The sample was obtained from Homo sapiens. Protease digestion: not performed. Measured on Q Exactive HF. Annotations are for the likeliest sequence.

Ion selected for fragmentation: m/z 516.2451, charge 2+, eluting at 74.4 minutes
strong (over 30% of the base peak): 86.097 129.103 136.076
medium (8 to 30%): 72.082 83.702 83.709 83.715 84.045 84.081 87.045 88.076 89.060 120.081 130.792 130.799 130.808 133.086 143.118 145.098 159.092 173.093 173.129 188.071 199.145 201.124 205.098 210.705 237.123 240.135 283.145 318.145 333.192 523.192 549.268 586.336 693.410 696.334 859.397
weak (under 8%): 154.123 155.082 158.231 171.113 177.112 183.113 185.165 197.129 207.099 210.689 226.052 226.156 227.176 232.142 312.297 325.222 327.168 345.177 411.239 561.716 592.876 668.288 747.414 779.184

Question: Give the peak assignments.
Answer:
205.10  y1
333.19  y2
549.27  y4
696.33  y5
859.40  y6
173.09  b2
155.08  b2-H2O
318.15  b3-H2O
145.10  a2
327.17  int SEK-H2O
345.18  int SEK
84.05  immonium E-H2O
84.08  immonium K-NH3
120.08  immonium F
136.08  immonium Y
159.09  immonium W

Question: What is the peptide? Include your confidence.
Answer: ATYFSEKW
Estimated probability: 0.99

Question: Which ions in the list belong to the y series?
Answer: y1, y2, y4, y5 and y6.

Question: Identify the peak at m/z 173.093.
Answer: Ion b2 is the peak at m/z 173.093: the first 2 residues (AT), charge 1+.